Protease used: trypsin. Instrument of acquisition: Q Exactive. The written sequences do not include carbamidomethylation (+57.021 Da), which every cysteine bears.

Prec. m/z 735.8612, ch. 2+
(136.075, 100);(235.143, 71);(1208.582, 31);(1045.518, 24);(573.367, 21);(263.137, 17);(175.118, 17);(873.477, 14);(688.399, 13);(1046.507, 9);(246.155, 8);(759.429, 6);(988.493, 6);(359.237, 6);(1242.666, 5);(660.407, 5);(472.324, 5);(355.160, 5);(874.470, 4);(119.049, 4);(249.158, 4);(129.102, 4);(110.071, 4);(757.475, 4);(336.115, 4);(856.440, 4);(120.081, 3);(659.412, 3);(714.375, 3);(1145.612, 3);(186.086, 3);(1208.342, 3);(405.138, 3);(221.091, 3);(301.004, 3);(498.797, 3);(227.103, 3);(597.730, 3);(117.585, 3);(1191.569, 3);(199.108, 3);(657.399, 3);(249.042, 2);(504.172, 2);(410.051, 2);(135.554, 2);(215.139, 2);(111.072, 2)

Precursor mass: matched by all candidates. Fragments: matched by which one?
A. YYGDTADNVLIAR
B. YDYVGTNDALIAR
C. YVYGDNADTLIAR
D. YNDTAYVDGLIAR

Candidate C: YVYGDNADTLIAR.

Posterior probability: 99%
Ion assignments: 136.075 (imm(Y)) | 175.118 (y1) | 186.086 (int(NA)) | 215.139 (int(TL)) | 221.091 (int(YG)) | 235.143 (a2) | 246.155 (y2) | 263.137 (b2) | 336.115 (int(YGD)) | 359.237 (y3) | 472.324 (y4) | 573.367 (y5) | 688.399 (y6) | 759.429 (y7) | 856.440 (y8-NH3) | 873.477 (y8) | 988.493 (y9) | 1045.518 (y10) | 1191.569 (y11-NH3) | 1208.582 (y11)